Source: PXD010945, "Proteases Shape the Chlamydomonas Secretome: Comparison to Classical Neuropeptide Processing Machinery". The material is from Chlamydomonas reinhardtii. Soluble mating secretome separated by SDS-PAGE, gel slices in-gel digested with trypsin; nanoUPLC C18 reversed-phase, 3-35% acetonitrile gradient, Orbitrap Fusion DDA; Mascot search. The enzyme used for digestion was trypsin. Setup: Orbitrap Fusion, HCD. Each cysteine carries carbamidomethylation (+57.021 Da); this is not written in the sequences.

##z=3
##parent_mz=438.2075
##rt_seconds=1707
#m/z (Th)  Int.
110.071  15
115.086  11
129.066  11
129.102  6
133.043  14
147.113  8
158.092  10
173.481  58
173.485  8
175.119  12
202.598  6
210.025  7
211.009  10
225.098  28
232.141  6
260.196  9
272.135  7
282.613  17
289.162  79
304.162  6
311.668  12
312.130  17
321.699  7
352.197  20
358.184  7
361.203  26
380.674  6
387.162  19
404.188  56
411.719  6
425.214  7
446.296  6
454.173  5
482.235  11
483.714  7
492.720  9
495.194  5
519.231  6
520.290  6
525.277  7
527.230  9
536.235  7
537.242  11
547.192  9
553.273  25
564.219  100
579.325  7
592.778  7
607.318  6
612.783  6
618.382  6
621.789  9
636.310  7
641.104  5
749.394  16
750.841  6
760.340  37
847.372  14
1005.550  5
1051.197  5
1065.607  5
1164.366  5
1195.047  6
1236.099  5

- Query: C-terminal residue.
  R (arginine).

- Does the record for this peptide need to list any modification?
  Yes. Present: deamidation on N10.

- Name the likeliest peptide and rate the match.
  1) AGLSHSPVCN(+0.98)GGR | very strong

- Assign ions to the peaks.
  110.07 [immonium H]; 129.07 [b2]; 133.04 [immonium C(cam)]; 158.09 [y1-NH3]; 175.12 [y1]; 202.60 [y4++]; 225.10 [int(SH)]; 232.14 [y2]; 272.14 [y3-NH3]; 282.61 [y5++]; 289.16 [y3]; 312.13 [int(SHS)]; 380.67 [y7++]; 387.16 [y4-NH3]; 404.19 [y4]; 425.21 [int(LSHS)]; 483.71 [y9-H2O++]; 492.72 [y9++]; 525.28 [a6]; 527.23 [y10-H2O++]; 536.24 [y10++]; 547.19 [y5-NH3]; 553.27 [b6]; 564.22 [y5]; 592.78 [y11++]; 749.39 [b8]; 760.34 [y7]; 847.37 [y8]

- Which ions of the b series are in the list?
  b2, b6 and b8.

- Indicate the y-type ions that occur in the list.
  y1, y2, y3, y4, y5, y7, y8, y9, y10 and y11.

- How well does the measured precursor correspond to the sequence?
  From the calculated m/z, 438.2069, an error of +1.3 ppm follows.